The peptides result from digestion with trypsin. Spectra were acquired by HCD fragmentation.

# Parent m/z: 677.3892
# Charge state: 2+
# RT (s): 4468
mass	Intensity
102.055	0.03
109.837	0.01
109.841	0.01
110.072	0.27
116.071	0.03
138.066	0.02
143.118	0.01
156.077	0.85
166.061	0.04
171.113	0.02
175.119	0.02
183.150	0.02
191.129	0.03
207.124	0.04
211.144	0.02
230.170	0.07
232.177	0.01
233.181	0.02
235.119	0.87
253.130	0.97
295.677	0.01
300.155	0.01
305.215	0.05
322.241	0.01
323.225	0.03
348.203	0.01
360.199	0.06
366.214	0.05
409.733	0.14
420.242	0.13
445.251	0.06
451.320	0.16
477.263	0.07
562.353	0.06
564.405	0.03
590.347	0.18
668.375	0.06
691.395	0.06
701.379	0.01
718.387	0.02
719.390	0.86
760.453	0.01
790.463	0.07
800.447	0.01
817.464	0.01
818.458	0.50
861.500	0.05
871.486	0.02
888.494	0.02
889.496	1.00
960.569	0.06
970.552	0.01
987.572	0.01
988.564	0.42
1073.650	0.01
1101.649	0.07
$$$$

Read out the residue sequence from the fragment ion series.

Precursor m/z 677.3892 at 2+ works out to 1352.764 Da neutral mass.

Starting from water plus a proton (19.018), the y series reads from the C-terminus:
y1 156.077: +137.059 = H
y2 253.130: +97.053 = P
y3 366.214: +113.084 = L/I
How far from the last y ion to MH+? 987.56 = an unresolved gap

b series, N-terminal end first, starting from the mass of a proton (1.007):
b1 420.242: +419.235 = D with the terminal +304.21
b2 477.263: +57.021 = G
b3 590.347: +113.084 = L/I
b4 719.390: +129.043 = E
b5 818.458: +99.068 = V
b6 889.496: +71.038 = A
b7 988.564: +99.068 = V
b8 1101.649: +113.085 = L/I
Step from the final b ion to the whole peptide (MH+ - H2O): 234.11 = maybe A + Y, or F + S, or H + P; order not shown

For the matched peptide, [TMTpro]-DGLEVAVLPH, the calculated mass is 1352.762 Da. The mass differences alone cannot distinguish L from I.

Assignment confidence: almost certain, 99%
Annotated peaks: 102.055 -> Imm-E | 110.072 -> Imm-H | 138.066 -> y1-H2O | 143.118 -> internal-GL-CO | 156.077 -> y1 | 171.113 -> internal-GL | 183.150 -> internal-LP-CO | 211.144 -> internal-LP | 235.119 -> y2-H2O | 253.130 -> y2 | 300.155 -> internal-GLE | 305.215 -> cleaved tag | 348.203 -> y3-H2O | 366.214 -> y3 | 420.242 -> b1 | 477.263 -> b2 | 562.353 -> a3 | 590.347 -> b3 | 691.395 -> a4 | 701.379 -> b4-H2O | 719.390 -> b4 | 790.463 -> a5 | 800.447 -> b5-H2O | 818.458 -> b5 | 861.500 -> a6 | 871.486 -> b6-H2O | 889.496 -> b6 | 960.569 -> a7 | 970.552 -> b7-H2O | 988.564 -> b7 | 1073.650 -> a8 | 1101.649 -> b8